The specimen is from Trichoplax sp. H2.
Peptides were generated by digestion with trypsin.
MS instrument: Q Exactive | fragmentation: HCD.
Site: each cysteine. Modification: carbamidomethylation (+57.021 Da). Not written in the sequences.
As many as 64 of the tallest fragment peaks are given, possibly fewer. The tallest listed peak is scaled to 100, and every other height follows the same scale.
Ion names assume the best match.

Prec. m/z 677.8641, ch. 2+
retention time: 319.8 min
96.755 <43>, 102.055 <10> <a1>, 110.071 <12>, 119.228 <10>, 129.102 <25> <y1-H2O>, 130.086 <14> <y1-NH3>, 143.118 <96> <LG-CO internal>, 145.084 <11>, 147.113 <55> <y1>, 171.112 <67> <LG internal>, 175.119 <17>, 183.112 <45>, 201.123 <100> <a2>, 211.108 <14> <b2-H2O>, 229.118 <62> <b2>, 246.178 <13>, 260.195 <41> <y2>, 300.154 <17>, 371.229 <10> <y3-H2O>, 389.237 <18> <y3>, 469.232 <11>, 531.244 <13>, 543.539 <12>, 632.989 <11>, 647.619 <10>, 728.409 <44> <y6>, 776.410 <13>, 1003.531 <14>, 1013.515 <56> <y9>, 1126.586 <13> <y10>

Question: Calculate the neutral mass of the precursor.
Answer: The expression (m/z − 1.00728) × 2 evaluates to 1353.714 Da.

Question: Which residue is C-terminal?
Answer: Lysine, symbol K.

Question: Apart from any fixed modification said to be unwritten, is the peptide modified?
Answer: No reportable modification.

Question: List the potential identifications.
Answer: EVLGNNPELEIK
P(correct): 99%

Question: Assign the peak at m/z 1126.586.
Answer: The ion observed at m/z 1126.586 is y10. It represents the last 10 residues (LGNNPELEIK), charge 1+.

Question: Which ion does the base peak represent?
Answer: The m/z 201.123 peak is a2, meaning the first 2 residues (EV), charge 1+, minus CO.

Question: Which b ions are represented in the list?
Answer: b2.